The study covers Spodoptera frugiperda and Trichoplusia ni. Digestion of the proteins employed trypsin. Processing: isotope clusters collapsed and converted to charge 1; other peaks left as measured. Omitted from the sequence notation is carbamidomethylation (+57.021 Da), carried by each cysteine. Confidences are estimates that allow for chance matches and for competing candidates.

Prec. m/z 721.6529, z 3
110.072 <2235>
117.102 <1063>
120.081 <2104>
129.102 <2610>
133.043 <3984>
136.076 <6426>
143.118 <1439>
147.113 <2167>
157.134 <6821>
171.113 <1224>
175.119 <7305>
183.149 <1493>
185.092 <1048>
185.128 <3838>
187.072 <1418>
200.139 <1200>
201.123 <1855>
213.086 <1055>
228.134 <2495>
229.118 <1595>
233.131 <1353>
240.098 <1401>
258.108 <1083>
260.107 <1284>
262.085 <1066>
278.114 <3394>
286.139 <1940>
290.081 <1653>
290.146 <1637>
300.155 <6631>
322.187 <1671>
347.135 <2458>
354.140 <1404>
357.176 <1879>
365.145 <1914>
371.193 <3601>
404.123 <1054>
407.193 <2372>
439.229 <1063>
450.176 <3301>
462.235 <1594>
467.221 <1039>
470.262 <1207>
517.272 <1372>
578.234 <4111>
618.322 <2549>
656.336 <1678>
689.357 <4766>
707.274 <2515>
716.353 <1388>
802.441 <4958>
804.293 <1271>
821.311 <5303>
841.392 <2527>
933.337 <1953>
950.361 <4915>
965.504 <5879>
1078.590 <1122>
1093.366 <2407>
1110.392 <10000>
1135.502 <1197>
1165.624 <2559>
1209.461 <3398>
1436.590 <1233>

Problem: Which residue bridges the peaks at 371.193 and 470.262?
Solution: The gap is 99.069, which matches valine (V), residue mass 99.068.

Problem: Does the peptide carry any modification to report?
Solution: None to report.

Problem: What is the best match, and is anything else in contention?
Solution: ALDAVEQGGIVCENEQCDR
Probability: 0.99

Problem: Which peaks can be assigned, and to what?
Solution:
133.043,immonium C(cam)
143.118,internal-AV-CO
157.134,a2
171.113,internal-AV
175.119,y1
185.128,b2
187.072,internal-DA
201.123,internal-LD-CO
228.134,internal-GGI
229.118,internal-LD
240.098,internal-EQ-H2O
258.108,internal-EQ
260.107,internal-VC
262.085,internal-CE-CO
286.139,internal-DAV
290.081,internal-CE
290.146,y2
300.155,b3
354.140,y5++
357.176,internal-VEQ
371.193,b4
404.123,internal-CEN
450.176,y3
470.262,b5
578.234,y4
707.274,y5
804.293,y6-NH3
933.337,y7-NH3
950.361,y7
1093.366,y8-NH3
1110.392,y8
1209.461,y9
1436.590,y12

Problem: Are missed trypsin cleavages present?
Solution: Missed sites: 0.

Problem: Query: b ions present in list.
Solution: b2, b3, b4 and b5.